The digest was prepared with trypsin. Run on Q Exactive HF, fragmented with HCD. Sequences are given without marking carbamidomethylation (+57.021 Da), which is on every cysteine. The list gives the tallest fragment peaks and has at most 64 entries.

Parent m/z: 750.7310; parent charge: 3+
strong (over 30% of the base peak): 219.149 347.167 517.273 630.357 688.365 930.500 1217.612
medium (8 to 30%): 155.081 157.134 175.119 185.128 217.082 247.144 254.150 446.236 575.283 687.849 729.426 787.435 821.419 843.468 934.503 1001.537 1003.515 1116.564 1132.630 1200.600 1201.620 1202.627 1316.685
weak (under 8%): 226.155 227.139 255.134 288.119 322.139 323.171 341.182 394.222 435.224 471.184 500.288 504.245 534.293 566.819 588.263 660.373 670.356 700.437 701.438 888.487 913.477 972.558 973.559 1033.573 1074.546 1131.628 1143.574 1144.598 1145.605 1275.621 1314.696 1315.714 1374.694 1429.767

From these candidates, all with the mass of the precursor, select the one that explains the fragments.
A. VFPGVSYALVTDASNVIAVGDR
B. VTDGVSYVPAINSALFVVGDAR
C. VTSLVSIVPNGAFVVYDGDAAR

Answer: A

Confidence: confident
Fragment assignments: 155.08: PG internal; 157.13: AL-CO internal; 175.12: y1+; 185.13: AL internal; 217.08: TD internal; 219.15: a2+; 247.14: b2+; 254.15: PGV internal; 288.12: TDA internal; 322.14: SYA internal; 341.18: PGVS internal; 347.17: y3+; 435.22: SYAL internal; 446.24: y4+; 500.29: b5+; 504.25: PGVSY internal; 517.27: y5+; 575.28: PGVSYA internal; 630.36: y6+; 729.43: y7+; 821.42: b8+; 843.47: y8+; 913.48: y9-NH3+; 930.50: y9+; 934.50: b9+; 1001.54: y10+; 1033.57: b10+; 1116.56: y11+; 1217.61: y12+; 1316.69: y13+; 1429.77: y14+